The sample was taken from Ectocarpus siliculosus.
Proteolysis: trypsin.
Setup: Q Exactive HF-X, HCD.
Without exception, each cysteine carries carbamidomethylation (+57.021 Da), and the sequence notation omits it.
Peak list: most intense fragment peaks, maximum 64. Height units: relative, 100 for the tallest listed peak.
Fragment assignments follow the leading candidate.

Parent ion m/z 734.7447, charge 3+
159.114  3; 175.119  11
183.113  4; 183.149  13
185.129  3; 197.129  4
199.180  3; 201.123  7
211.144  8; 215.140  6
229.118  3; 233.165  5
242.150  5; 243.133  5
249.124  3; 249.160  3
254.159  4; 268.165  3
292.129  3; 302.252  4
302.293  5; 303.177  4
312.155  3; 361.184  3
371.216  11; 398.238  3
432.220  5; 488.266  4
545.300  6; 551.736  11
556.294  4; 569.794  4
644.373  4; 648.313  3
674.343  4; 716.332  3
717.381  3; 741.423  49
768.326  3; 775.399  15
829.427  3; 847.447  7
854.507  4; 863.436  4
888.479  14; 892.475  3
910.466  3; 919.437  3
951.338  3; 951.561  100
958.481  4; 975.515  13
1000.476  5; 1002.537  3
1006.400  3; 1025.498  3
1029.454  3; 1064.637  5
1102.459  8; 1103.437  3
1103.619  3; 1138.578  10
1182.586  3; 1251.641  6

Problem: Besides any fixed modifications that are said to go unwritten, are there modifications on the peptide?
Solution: No modifications to list.

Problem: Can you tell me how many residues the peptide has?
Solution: It has 19 residues.

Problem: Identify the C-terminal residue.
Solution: Arginine, symbol R.

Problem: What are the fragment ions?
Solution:
* 175.12 = y1
* 361.18 = y3
* 644.37 = y6
* 741.42 = y7
* 371.22 = y7 2+
* 854.51 = y8
* 951.56 = y9
* 1064.64 = y10
* 229.12 = b2
* 847.45 = b7
* 975.52 = b8
* 488.27 = b8 2+
* 1138.58 = b9
* 569.79 = b9 2+
* 1251.64 = b10
* 958.48 = b8-NH3
* 201.12 = a2
* 183.15 = int LP-CO
* 211.14 = int LP
* 242.15 = int LQ
* 249.12 = int TF
* 268.17 = int LPG
* 292.13 = int QY

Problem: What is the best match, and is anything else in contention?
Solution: IDKETFLQYLPLPGLLGER
Assignment confidence: near certain, 99%
Alternative assignments: none
Probably co-isolated: LESAQGEAAAAVTLITELEQR (3+), giving b2 243.13, y2 303.18, y3 432.22, y4 545.30, y5 674.34, y6 775.40, y7 888.48